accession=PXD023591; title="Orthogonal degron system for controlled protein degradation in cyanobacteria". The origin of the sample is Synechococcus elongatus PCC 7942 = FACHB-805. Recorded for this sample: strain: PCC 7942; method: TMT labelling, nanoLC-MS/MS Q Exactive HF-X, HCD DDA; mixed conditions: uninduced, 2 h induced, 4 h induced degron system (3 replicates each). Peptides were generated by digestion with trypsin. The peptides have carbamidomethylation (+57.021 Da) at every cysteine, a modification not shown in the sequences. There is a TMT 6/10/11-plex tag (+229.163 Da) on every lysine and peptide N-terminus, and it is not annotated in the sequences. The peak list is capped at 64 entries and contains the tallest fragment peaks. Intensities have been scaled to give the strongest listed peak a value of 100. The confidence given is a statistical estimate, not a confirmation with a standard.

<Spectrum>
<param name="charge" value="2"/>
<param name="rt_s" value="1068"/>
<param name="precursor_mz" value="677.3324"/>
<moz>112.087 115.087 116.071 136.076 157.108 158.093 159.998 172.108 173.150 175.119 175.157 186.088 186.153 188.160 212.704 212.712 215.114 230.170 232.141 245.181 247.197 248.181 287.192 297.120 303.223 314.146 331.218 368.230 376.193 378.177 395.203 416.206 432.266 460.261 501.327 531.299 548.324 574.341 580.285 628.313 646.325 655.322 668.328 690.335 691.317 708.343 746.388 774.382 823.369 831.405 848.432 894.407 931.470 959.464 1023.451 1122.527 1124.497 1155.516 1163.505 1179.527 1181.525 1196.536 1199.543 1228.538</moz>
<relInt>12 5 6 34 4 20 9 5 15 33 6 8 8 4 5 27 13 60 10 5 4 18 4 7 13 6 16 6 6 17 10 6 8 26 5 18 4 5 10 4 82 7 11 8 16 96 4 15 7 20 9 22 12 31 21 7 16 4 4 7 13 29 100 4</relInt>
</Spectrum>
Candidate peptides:
* TEADQGQYGR (prob. 99%)
Molecular formula: C53[13C]4H89N16[15N]O21
Monoisotopic mass: 1352.6523 Da
Precursor error: -1.6 ppm
Share of listed intensity explained: 65%
Neutral mass: 1352.650 Da
Peak annotations: 175.119 is y1; 232.141 is y2; 395.203 is y3; 580.285 is y5; 708.343 is y6; 823.369 is y7; 894.407 is y8; 1023.451 is y9; 331.218 is b1; 460.261 is b2; 531.299 is b3; 646.325 is b4; 774.382 is b5; 831.405 is b6; 959.464 is b7; 1122.527 is b8; 157.108 is y1-18; 158.093 is y1-17; 215.114 is y2-17; 378.177 is y3-17; 691.317 is y6-17; 628.313 is b4-18; 303.223 is a1; 432.266 is a2; 746.388 is a5; 931.470 is a7; 668.328 is p-18(2+); 186.088 is int QG; 314.146 is int QGQ; 112.087 is R-17 immonium; 136.076 is Y immonium; 230.170 is cleaved tag